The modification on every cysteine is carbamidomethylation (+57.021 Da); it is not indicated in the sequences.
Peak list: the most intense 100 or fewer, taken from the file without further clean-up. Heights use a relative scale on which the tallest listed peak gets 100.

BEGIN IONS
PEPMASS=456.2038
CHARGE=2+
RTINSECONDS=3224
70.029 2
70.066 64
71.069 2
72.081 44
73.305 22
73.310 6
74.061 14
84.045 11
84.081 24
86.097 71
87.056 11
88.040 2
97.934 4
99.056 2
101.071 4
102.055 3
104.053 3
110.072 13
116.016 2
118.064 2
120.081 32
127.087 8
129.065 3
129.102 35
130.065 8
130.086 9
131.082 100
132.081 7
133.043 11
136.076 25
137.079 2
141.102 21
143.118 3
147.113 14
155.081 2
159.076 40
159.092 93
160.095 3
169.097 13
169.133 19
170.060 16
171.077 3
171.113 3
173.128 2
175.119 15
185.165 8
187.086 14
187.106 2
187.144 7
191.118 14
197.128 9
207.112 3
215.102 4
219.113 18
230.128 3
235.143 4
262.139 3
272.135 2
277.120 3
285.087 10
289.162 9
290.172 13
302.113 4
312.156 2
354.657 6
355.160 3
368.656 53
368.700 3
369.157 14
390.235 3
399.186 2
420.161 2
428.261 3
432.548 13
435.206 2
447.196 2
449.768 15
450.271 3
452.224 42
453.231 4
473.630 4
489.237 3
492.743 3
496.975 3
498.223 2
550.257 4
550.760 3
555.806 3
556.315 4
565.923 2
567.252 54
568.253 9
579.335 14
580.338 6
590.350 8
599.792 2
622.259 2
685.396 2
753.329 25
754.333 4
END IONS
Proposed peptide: SAWDYNR
Reliability: 0.99
PTMs: none; Elemental formula: C40H54N12O13; Precursor error: -0.3 ppm; Bonds covered: 5 of 6; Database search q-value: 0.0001; Precursor neutral mass: 910.393 Da
Peak labels:
87.06 immonium N
88.04 immonium D
131.08 a2
136.08 immonium Y
137.08 immonium Y M+1
159.08 b2
159.09 immonium W
160.10 immonium W M+1
175.12 y1
272.14 y2-NH3
289.16 y2
368.66 y5-NH3++
369.16 y5-NH3++ M+1
447.20 parent-H2O++
452.22 y3
453.23 y3 M+1
567.25 y4
568.25 y4 M+1
753.33 y5
754.33 y5 M+1

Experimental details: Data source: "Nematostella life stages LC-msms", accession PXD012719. Sample species: Nematostella vectensis. Protease: trypsin. Data were collected with HCD fragmentation on Q Exactive.